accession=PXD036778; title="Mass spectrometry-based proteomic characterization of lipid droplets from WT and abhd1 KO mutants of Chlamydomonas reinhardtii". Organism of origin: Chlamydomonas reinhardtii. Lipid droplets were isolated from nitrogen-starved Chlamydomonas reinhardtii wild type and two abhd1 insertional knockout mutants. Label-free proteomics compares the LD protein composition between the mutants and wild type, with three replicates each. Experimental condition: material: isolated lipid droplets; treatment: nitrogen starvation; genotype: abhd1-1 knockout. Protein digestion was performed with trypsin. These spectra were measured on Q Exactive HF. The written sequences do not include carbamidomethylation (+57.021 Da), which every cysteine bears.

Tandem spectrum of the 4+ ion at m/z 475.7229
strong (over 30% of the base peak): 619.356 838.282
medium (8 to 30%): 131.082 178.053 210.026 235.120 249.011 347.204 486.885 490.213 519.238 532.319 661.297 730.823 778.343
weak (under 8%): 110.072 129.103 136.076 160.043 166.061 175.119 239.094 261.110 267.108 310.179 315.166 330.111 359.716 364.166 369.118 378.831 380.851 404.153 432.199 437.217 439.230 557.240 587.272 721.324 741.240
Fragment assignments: 110.072 = Imm-H; 131.082 = a2; 175.119 = y1; 235.120 = PH internal; 267.108 = HE internal; 310.179 = y6 2+; 347.204 = y3; 359.716 = y7 2+; 486.885 = y13 3+; 519.238 = y14 3+; 532.319 = y5; 619.356 = y6; 661.297 = y12 2+
Proposed peptide: SASVPHEDEDDVSGKATR - 0.90
Modifications: none
Calculated mass: 1898.8606 Da
Mass error: +1.0 ppm
Matched intensity: 50%
Backbone bonds with an ion: 8 of 17
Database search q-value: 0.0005